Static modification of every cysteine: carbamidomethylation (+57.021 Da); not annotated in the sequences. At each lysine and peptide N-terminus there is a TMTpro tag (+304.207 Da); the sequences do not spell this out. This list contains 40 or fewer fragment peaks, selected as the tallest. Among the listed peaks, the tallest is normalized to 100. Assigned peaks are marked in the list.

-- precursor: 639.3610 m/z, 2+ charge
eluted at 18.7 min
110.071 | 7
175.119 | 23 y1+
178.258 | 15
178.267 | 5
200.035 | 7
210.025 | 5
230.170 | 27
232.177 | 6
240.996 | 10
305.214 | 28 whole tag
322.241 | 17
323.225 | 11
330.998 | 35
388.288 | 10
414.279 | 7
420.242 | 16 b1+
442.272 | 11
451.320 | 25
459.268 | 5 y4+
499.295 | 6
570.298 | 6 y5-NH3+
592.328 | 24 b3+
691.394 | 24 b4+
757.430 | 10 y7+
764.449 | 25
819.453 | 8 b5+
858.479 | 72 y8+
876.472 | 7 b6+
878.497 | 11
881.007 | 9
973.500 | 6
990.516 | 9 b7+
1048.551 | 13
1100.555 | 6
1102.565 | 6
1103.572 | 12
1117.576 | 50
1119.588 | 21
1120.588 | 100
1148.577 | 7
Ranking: {"DTAVQGNIR": "confident"}
Elemental formula: C47[13C]7H93N15[15N]2O18
Precursor mass error: +1.1 ppm
Share of listed intensity explained: 33%
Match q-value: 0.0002
From protein: Peflin (Pef1, Q8BFY6)
Organism: Mus musculus
Order not fixed by the main ion series: none

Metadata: The material is from Mus musculus. Sample conditions: material: heart. Digestion: trypsin. Precursors were fragmented using HCD; instrument: Orbitrap Fusion Lumos.